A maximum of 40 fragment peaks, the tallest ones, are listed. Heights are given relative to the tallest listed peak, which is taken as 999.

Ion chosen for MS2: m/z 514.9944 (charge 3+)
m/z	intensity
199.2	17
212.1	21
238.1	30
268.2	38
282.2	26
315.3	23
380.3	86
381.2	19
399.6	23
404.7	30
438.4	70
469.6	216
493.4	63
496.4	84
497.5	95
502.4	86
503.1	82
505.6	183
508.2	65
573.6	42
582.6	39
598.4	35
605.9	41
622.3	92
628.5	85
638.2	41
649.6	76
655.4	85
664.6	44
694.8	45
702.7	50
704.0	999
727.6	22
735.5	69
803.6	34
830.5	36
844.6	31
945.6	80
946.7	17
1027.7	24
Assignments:
- 212.1: y2 +GK(+8.01)
- 380.3: y4 +PA
- 493.4: y5 +I
- 735.5: y7 +LE
- 945.6: y9 +PL
- 605.9: y11^2 +EK(+8.01)
- 655.4: y12^2 +V
- 704.0: y13^2 +P
- 469.6: y13^3
- 598.4: b5
- 582.6: b10^2
- 830.5: y8-H2O
- 315.3: b3-H2O
- 573.6: b10-H2O^2
- 381.2: y4 iso1
- 946.7: y9 iso1
Rank 1: K(+8.01)PVEK(+8.01)PLLEIPAGK(+8.01)
Est. probability: 0.99
PTMs: a heavy SILAC label on K1, a heavy SILAC label on K5 and a heavy SILAC label on K14 | Precursor mass error: +0.4 ppm | Share of listed intensity explained: 58% | Bonds covered: 8 of 13 | From protein: ADP-ribose pyrophosphatase (NWMN_1407, A0A0H3K893) | Neutral mass: 1541.961 Da | Order taken from the database: E4-K5, P6-L7, L8-E9, P11-A12, G13-K14

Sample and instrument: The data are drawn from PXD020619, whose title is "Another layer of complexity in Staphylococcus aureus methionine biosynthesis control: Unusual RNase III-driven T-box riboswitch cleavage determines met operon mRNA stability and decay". Material from Staphylococcus aureus subsp. aureus str. Newman was analysed. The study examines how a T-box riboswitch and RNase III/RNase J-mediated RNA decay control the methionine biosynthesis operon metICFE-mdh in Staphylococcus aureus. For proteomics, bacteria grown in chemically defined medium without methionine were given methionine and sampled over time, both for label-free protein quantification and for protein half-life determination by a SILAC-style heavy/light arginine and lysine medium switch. Sample details: strain: Newman; material: cells; medium: chemically defined medium without methionine; treatment: methionine addition after methionine deprivation; dose: 10 mM methionine. Proteolysis was carried out with trypsin. Fragment m/z values are accurate only to about 0.5.